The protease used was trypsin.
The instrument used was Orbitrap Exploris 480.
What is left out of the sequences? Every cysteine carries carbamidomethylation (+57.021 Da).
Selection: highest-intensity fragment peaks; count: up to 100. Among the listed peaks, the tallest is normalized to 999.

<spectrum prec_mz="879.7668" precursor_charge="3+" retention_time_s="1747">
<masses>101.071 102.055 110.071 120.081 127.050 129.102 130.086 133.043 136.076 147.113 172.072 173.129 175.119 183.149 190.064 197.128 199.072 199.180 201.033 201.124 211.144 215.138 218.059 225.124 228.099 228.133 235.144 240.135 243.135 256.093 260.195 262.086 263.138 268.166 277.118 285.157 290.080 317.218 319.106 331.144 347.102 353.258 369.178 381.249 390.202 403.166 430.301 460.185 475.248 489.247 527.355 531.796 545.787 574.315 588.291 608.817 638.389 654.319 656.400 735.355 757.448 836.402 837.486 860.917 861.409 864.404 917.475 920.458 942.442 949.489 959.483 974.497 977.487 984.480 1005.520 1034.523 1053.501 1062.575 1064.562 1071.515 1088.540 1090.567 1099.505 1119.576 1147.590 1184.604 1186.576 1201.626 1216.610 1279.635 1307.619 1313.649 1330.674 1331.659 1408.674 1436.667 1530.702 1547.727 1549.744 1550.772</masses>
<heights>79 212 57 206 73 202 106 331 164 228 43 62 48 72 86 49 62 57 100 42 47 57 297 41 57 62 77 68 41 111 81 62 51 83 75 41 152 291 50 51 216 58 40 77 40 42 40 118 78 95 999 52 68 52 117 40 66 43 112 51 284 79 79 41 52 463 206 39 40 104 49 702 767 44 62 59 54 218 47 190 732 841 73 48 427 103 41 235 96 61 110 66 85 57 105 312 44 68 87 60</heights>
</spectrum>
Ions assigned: 147.113: y1+; 260.195: y2+; 317.218: y3+; 430.301: y4+; 527.355: y5+; 656.400: y6+; 757.448: y7+; 917.475: y8+; 974.497: y9+; 1088.540: y10+; 1201.626: y11+; 1330.674: y12+; 1547.727: y14+; 218.059: b2+; 319.106: b3+; 588.291: b5+; 735.355: b6+; 864.404: b7+; 977.487: b8+; 489.247: b8++; 1090.567: b9+; 545.787: b9++; 1147.590: b10+; 1307.619: b11+; 654.319: b11++; 1436.667: b12+; 1549.744: b13+; 860.917: b15++; 129.102: y1-H2O+; 130.086: y1-NH3+; 638.389: y6-H2O+; 1071.515: y10-NH3+; 1184.604: y11-NH3+; 1313.649: y12-NH3+; 1530.702: y14-NH3+; 959.483: b8-H2O+; 190.064: a2+; 836.402: a7+; 949.489: a8+; 1062.575: a9+; 1279.635: a11+; 1408.674: a12+; 172.072: internal NG; 183.149: internal PL-CO; 197.128: internal TL-H2O; 211.144: internal PL; 215.138: internal TL; 225.124: internal EL-H2O; 228.133: internal LN; 243.135: internal EL; 262.086: internal CT; 268.166: internal PLG; 277.118: internal FE; 285.157: internal LNG; 290.080: internal CE; 331.144: internal LGC; 347.102: internal GCE; 381.249: internal PLGL; 390.202: internal FEL; 403.166: internal CEL; 460.185: internal LGCE; 102.055: immonium E; 120.081: immonium F; 133.043: immonium C(cam)
Shortlist:
#1 GCTLRFELLGCELNGCTEPLGLK - 99%
Modified residues: only the fixed ones
Calculated monoisotopic mass: 2636.2761 Da
Precursor mass error: +0.9 ppm
Cleavages seen: 20 of 22
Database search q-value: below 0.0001
Precursor neutral mass: 2636.279 Da